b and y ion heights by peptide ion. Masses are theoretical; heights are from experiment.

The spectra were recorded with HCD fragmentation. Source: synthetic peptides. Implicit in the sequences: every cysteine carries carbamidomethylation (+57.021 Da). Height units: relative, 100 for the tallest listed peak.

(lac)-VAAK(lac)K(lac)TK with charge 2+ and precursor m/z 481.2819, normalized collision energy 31
(147.113,21) [y1]
(172.097,100) [b1]
(243.134,57) [b2]
(248.160,14) [y2]
(314.171,10) [b3]
(324.700,16) [y4(2+)]
(360.219,42) [y5(2+)]
(395.737,33) [y6(2+)]
(448.277,55) [y3]
(514.287,3) [b4]
(648.393,77) [y4]
(714.403,2) [b5]
(719.430,79) [y5]
(790.467,100) [y6]
(815.451,3) [b6]

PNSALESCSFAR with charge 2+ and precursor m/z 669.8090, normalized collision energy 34
(175.119,19) [y1]
(212.103,63) [b2]
(246.156,5) [y2]
(299.135,34) [b3]
(370.172,21) [b4]
(393.224,5) [y3]
(480.257,9) [y4]
(483.256,4) [b5]
(612.299,3) [b6]
(640.287,16) [y5]
(727.319,76) [y6]
(856.362,99) [y7]
(969.446,92) [y8]
(1040.483,45) [y9]
(1127.515,100) [y10]
(1241.558,62) [y11]

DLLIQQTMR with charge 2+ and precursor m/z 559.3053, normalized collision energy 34
(175.119,22) [y1]
(229.118,87) [b2]
(306.159,7) [y2]
(332.166,1) [y5(2+)]
(342.202,29) [b3]
(388.708,1) [y6(2+)]
(407.207,9) [y3]
(455.286,1) [b4]
(535.266,27) [y4]
(663.324,100) [y5]
(776.408,99) [y6]
(889.492,47) [y7]